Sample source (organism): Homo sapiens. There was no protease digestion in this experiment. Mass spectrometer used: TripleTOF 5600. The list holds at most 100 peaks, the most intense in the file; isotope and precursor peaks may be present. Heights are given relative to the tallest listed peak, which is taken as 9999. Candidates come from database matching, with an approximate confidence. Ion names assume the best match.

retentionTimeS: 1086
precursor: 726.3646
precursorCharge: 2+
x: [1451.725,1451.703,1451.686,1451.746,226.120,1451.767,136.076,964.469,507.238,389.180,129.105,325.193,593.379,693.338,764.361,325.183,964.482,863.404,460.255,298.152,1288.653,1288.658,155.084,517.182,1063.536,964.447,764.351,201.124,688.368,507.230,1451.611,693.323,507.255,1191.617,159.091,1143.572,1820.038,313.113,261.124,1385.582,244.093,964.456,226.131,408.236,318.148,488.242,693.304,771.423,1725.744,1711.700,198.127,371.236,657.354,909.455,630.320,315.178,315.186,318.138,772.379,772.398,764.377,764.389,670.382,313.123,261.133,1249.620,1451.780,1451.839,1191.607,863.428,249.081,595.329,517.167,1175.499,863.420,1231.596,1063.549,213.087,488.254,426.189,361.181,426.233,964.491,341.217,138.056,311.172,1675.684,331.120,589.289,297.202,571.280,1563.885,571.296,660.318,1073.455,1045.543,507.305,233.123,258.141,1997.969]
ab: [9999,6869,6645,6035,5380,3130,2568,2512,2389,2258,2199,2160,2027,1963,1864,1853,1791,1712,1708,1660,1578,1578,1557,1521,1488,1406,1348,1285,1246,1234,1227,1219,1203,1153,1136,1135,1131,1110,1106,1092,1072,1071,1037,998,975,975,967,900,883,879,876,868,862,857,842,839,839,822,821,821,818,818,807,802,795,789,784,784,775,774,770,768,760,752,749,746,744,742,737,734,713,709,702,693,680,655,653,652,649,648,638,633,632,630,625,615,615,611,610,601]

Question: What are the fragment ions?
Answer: 507.24 (y5); 693.32 (y6); 764.36 (y7); 863.43 (y8); 964.47 (y9); 1063.54 (y10); 1191.61 (y12); 1288.65 (y13); 261.12 (b2); 318.15 (b3); 389.18 (b4); 488.25 (b5); 589.29 (b6); 688.37 (b7); 630.32 (b12^2); 1045.54 (y10-H2O); 571.28 (b6-H2O); 460.26 (a5); 1451.73 (precursor); 136.08 (imm. Y); 159.09 (imm. W)

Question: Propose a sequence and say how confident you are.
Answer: {"YPGAVTVAWKADSS": "99%"}

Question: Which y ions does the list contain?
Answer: y5, y6, y7, y8, y9, y10, y12 and y13.

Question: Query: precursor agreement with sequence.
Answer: Since the calculated m/z is 726.3619, the error works out to +3.7 ppm.

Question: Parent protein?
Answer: Immunoglobulin lambda constant 2 (IGLC2, P0DOY2), residues 34 to 47 (shared; other genes: 1).